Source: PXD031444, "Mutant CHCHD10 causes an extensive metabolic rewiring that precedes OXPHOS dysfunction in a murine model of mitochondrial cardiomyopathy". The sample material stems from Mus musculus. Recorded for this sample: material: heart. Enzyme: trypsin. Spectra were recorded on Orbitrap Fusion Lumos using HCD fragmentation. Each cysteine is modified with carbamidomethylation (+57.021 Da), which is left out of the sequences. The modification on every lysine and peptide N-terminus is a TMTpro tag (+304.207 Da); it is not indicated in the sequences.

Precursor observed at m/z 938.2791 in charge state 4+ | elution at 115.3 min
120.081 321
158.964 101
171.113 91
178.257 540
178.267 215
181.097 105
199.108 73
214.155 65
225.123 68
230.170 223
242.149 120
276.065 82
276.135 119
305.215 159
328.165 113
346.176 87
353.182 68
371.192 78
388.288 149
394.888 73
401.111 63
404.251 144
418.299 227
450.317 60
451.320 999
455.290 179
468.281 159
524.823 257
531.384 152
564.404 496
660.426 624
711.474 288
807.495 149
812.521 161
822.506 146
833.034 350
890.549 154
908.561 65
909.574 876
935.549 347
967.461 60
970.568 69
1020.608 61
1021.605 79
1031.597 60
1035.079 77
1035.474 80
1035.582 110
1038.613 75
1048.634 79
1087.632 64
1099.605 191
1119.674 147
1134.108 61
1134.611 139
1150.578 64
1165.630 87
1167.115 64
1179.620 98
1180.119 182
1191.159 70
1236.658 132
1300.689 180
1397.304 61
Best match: LLEFQLALKDCEECIQLEPTFIK
Estimated probability: 0.90
Close rivals: none close
Modified residues: only the fixed ones
Elemental formula: C152[13C]21H280N32[15N]6O48S2
Explained intensity: 69%
Backbone bonds with an ion: 19 of 22
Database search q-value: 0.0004
From protein: Stress-induced-phosphoprotein 1 (Stip1, Q60864)
Organism: Mus musculus
Identified fragments: 120.081 imm F, 171.113 int(PT-28), 181.097 int(PT-18), 199.108 int(PT), 214.155 int(QL-28), 242.149 int(QL), 276.065 int(DC), 276.135 int(FQ), 305.215 intact tag, 328.165 int(PTF-18), 346.176 int(PTF), 353.182 int(QLE-18), 371.192 int(QLE), 418.299 b1, 451.320 y1, 455.290 y5^2+, 531.384 b2, 564.404 y2, 660.426 b3, 711.474 y3, 807.495 b4, 812.521 y4, 833.034 b9^2+, 890.549 b10^2+, 909.574 y5, 935.549 b5, 970.568 b11^2+, 1020.608 y6-18, 1035.079 b12^2+, 1035.582 b12^2+ M+1, 1038.613 y6, 1048.634 b6, 1099.605 b13^2+, 1119.674 b7, 1179.620 b14^2+, 1180.119 b14^2+ M+1